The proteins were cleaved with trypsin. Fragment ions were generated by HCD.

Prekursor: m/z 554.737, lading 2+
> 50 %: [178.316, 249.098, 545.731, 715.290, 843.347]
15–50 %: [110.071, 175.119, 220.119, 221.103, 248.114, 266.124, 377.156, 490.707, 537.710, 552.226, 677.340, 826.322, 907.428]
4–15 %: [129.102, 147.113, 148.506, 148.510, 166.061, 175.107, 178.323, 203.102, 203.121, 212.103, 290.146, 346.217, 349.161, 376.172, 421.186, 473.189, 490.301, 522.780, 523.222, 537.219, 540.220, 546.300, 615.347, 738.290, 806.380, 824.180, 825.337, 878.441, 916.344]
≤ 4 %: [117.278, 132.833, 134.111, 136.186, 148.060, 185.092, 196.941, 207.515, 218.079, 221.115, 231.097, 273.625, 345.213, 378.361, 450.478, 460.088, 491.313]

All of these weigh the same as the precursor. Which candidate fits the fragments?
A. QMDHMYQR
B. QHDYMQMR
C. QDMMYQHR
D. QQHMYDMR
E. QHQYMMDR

Select E (QHQYMMDR). Matching the b and y ions to the spectrum gives 2 for A, 4 for B, 2 for C, 4 for D and 8 for E.

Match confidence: 99%
Annotated peaks: 110.071 (Imm-H) | 175.119 (y1) | 248.114 (b2-H2O) | 249.098 (b2-NH3) | 266.124 (b2) | 290.146 (y2) | 376.172 (b3-H2O) | 377.156 (b3-NH3) | 421.186 (y3) | 490.707 (y7^2+) | 540.220 (b4-NH3) | 545.731 (parent-H2O^2+) | 552.226 (y4) | 715.290 (y5) | 825.337 (y6-H2O) | 826.322 (y6-NH3) | 843.347 (y6) | 916.344 (b7-H2O)